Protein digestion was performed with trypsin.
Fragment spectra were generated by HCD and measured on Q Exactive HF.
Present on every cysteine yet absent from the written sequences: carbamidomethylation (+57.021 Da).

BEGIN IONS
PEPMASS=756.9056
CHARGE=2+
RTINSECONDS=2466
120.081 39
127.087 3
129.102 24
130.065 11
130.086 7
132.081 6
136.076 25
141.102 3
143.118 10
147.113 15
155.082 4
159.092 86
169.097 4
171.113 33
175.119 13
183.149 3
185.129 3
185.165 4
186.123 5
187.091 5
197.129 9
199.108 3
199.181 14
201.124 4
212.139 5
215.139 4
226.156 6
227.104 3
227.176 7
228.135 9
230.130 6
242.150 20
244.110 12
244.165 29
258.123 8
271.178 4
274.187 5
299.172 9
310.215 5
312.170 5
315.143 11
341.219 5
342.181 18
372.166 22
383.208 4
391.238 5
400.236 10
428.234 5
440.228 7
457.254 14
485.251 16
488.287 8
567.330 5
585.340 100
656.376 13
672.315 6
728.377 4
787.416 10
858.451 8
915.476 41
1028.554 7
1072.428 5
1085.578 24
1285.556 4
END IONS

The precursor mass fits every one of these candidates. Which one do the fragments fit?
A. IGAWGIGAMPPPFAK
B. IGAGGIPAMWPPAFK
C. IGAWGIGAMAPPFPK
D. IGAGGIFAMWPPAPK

IGAWGIGAMAPPFPK (C).

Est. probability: 99%
Annotated peaks: 120.081 F immonium; 129.102 y1-H2O; 130.086 y1-NH3; 141.102 int. AP-CO; 143.118 a2; 147.113 y1; 159.092 W immonium; 169.097 int. AP; 171.113 b2; 226.156 y2-H2O; 228.135 int. GIG; 230.130 int. AW-CO; 242.150 b3; 244.110 int. WG; 244.165 y2; 258.123 int. AW; 299.172 int. GIGA; 315.143 int. GAW; 342.181 int. PPF; 372.166 int. GAWG; 391.238 y3; 457.254 a5; 485.251 b5; 488.287 y4; 585.340 y5; 656.376 y6; 787.416 y7; 858.451 y8; 915.476 y9; 1028.554 y10; 1085.578 y11